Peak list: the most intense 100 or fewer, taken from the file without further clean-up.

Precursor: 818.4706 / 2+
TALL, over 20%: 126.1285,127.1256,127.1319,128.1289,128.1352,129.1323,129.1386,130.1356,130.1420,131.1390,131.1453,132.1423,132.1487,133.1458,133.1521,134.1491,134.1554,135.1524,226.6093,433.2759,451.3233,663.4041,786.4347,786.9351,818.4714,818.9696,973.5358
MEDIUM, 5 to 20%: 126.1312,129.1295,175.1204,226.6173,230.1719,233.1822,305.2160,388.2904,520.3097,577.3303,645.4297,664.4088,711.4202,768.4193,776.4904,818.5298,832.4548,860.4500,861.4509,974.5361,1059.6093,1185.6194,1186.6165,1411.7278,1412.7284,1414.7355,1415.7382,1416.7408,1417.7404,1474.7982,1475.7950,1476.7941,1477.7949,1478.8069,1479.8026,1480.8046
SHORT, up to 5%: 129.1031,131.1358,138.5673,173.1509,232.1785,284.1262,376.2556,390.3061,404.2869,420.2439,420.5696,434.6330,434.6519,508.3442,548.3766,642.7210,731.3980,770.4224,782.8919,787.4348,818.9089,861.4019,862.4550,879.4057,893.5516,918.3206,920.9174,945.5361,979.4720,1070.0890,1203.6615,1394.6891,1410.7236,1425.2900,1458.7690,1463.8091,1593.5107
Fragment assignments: 451.3233 is y1 +K[+304.2071]; 663.4041 is y3 +PD; 776.4904 is y4 +L; 1059.6093 is y7 +PGE; 1203.6615 is y9 +SG; 433.2759 is b1 +[+304.2071]-Q; 520.3097 is b2 +S; 577.3303 is b3 +G; 860.4500 is b6 +PGE; 973.5358 is b7 +L; 1185.6194 is b9 +PD; 945.5361 is y6-NH3; 832.4548 is a6; 818.4714 is parent++; 284.1262 is internal-PGE; 305.2160 is intact tag; 126.1285 is tag reporter; 126.1312 is tag reporter; 127.1256 is tag reporter; 127.1319 is tag reporter; 128.1289 is tag reporter; 128.1352 is tag reporter; 129.1295 is tag reporter; 129.1323 is tag reporter; 129.1386 is tag reporter; 130.1356 is tag reporter; 130.1420 is tag reporter; 131.1358 is tag reporter; 131.1390 is tag reporter; 131.1453 is tag reporter; 132.1423 is tag reporter; 132.1487 is tag reporter; 133.1458 is tag reporter; 133.1521 is tag reporter; 134.1491 is tag reporter; 134.1554 is tag reporter; 135.1524 is tag reporter; 664.4088 is y3 isotope; 818.9696 is parent++ isotope; 861.4509 is b6 isotope; 862.4550 is b6 2nd isotope; 974.5361 is b7 isotope; 1186.6165 is b9 isotope
Peptide matches:
1. [+304.2071]-QSGPGELPDK[+304.2071] (prob. 99%)
Modifications: a TMTpro tag on the N-terminus and a TMTpro tag on K10; Elemental formula: C59[13C]14H120N14[15N]4O23; Monoisotopic mass: 1634.9125 Da; Matched intensity: 79%; Bonds covered: 6 of 9; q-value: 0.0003; Neutral mass: 1634.927 Da; Residues the ladder does not order: P4-E6, P8-D9

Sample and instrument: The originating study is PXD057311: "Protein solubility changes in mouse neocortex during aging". The sample material stems from Mus musculus. Sample conditions: run type: fraction series; material: neocortex; fraction: basic pH fraction 54. The protease here was trypsin. Data were collected with HCD fragmentation on Orbitrap Exploris 480.